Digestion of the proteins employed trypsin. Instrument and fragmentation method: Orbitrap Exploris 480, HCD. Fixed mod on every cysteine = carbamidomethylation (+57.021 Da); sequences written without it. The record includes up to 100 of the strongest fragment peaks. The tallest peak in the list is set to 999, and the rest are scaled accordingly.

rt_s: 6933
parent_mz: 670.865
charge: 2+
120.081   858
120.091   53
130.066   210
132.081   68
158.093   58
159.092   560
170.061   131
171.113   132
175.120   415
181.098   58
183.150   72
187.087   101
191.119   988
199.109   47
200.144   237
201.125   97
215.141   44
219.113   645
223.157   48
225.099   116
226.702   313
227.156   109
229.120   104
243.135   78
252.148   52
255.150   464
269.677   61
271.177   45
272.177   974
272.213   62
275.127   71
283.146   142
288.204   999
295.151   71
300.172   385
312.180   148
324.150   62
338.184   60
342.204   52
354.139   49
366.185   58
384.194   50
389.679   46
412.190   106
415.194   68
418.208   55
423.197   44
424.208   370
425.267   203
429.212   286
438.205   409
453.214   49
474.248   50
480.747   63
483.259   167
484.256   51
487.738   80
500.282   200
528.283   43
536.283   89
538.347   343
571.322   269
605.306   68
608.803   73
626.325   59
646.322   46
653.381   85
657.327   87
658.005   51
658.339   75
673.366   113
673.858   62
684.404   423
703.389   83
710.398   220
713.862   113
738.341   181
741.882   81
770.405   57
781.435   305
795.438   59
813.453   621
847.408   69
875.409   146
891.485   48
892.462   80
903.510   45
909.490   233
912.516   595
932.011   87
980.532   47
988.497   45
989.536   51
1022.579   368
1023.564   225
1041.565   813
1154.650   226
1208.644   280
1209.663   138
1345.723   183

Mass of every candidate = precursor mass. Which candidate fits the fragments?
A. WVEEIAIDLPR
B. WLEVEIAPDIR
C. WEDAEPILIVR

B fits best. Compare the matched b and y ions: 8 for A, 14 for B and 2 for C.

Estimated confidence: almost certain
Marked peaks:
158.093,y1-NH3
159.092,W immonium
175.120,y1
271.177,y2-NH3
272.177,a2
288.204,y2
300.172,b2
342.204,int LEV
429.212,b3
483.259,y4-NH3
500.282,y4
528.283,b4
571.322,y5
657.327,b5
684.404,y6
770.405,b6
795.438,y7-H2O
813.453,y7
912.516,y8
1023.564,y9-H2O
1041.565,y9
1154.650,y10